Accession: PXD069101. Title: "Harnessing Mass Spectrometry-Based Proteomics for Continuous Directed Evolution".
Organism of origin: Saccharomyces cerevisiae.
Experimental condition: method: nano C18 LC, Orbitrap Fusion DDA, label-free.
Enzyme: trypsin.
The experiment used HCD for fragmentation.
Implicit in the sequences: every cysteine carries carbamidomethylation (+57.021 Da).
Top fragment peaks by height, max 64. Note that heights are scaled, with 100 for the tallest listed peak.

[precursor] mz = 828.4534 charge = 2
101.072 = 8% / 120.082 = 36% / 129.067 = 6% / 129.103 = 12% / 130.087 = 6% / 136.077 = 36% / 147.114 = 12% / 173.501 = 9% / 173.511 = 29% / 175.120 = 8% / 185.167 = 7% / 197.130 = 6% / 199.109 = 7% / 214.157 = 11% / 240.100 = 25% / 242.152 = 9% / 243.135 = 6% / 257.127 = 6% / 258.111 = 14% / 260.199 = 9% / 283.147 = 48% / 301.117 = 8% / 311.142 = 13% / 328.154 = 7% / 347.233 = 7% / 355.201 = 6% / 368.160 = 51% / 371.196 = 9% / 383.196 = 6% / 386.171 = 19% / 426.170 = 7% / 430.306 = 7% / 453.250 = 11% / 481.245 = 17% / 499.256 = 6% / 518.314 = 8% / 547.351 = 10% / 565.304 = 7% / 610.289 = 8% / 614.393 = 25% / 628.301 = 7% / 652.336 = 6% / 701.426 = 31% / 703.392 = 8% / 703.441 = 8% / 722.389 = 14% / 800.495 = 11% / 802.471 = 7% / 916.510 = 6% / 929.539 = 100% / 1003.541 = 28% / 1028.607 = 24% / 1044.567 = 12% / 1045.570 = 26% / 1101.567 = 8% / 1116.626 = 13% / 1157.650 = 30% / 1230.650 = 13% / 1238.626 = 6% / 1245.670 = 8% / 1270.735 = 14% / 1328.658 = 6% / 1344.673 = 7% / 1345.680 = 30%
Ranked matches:
1. EQQIEVPEGVTVSIK, 99%
PTMs: none | Formula: C72H122N18O26 | Backbone bonds with an ion: 10 of 14 | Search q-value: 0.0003 | Protein: Large ribosomal subunit protein uL6A (RPL9A, P05738) | Species: Saccharomyces cerevisiae | Neutral mass: 1654.892 Da | Cleavage: one end was not made by the enzyme | Stretches of unproven order: E1-Q2, P7-E8, G9-V10, T11-V12
Peak identities: imm Q 101.07 | y1-H2O 129.10 | y1-NH3 130.09 | y1 147.11 | b2-H2O 240.10 | b2 258.11 | y2 260.20 | y3 347.23 | b3-H2O 368.16 | int QIE 371.20 | int VPEG 383.20 | b3 386.17 | b4-H2O 481.25 | b4 499.26 | y5 547.35 | b5-H2O 610.29 | b5 628.30 | y7 703.44 | y9 929.54 | y10 1028.61 | y11 1157.65 | y12 1270.74